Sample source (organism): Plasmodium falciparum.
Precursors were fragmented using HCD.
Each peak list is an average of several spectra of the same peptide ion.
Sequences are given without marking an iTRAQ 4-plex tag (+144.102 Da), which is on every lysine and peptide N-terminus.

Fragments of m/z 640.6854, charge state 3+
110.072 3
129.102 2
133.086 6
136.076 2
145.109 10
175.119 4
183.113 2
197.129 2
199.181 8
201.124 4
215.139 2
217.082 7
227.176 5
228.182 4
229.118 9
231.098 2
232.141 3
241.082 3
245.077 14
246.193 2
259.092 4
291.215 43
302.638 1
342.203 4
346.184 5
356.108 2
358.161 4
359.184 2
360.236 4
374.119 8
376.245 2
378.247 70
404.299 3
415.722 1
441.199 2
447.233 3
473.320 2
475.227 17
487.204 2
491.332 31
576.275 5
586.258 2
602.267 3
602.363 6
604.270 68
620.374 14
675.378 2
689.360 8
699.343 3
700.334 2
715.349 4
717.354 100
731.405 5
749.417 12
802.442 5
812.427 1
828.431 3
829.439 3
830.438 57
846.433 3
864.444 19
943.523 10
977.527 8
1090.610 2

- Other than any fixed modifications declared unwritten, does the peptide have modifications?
  No, nothing to report.

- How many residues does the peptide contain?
  14 residues.

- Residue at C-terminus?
  K = lysine.

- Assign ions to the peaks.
  y1 +K (291.215), y2 +S (378.247), y3 +L (491.332), y4 +E (620.374), y5 +E (749.417), y6 +D (864.444), y7 +I (977.527), y8 +I (1090.610), b1 +S (232.141), b2 +N (346.184), b3 +E (475.227), b4 +E (604.270), b5 +L (717.354), b6 +L (830.438), b7 +I (943.523), y2-H2O (360.236), y3-H2O (473.320), y4-H2O (602.363), y5-H2O (731.405), y6-H2O (846.433), b4-H2O (586.258), b5-H2O (699.343), b5-NH3 (700.334), b6-H2O (812.427), a3 (447.233), a4 (576.275), a5 (689.360), a6 (802.442), internal-LS-H2O (183.113), internal-LL-CO (199.181), internal-LS (201.124), internal-DE-CO (217.082), internal-LL (227.176), internal-ID (229.118), internal-EE-CO (231.098), internal-EE-H2O (241.082), internal-DE (245.077), internal-EE (259.092), internal-IID (342.203), internal-DEE-H2O (356.108), internal-IDE (358.161), internal-DEE (374.119), internal-IDEE (487.204), cleaved tag (145.109)

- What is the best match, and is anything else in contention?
  SNEELLIIDEELSK
Match confidence: almost certain, 99%
Other possibilities: nothing close

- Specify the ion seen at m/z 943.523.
  The peak at m/z 943.523 is b7: the first 7 residues (SNEELLI), charge 1+.

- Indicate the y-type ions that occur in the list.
  y1, y2, y3, y4, y5, y6, y7 and y8.